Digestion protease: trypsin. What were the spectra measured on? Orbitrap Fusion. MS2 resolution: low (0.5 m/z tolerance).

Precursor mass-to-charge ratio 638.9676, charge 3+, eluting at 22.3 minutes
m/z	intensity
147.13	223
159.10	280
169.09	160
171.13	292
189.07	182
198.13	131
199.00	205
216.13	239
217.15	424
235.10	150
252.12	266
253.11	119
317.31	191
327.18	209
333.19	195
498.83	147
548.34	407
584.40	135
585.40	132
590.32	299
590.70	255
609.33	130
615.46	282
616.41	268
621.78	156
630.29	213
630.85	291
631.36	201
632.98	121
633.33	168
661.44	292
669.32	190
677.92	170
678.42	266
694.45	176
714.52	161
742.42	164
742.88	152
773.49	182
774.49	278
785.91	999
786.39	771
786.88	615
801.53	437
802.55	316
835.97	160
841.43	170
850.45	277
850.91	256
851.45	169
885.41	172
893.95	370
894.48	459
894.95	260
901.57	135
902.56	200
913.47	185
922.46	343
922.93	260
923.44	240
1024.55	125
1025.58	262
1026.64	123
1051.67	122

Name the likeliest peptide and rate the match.
#1 AGSESEADHEQLLSQWK: 0.99

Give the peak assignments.
ion	m/z
y1	147.13
Imm-W	159.10
b3-H2O	198.13
b3	216.13
b4-H2O	327.18
y2	333.19
y4	548.34
y5	661.44
y11^2	677.92
y12^2	742.42
y6	774.49
y13^2	785.91
y14^2	850.45
y15^2	893.95
y7	902.56
y16^2	922.46

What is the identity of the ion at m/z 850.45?
m/z 850.45 is due to y14^2, that is, the last 14 residues (ESEADHEQLLSQWK), charge 2+.

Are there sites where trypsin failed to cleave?
No missed sites.

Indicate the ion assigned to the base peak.
The signal at m/z 785.91 is annotated y13^2: the last 13 residues (SEADHEQLLSQWK), charge 2+.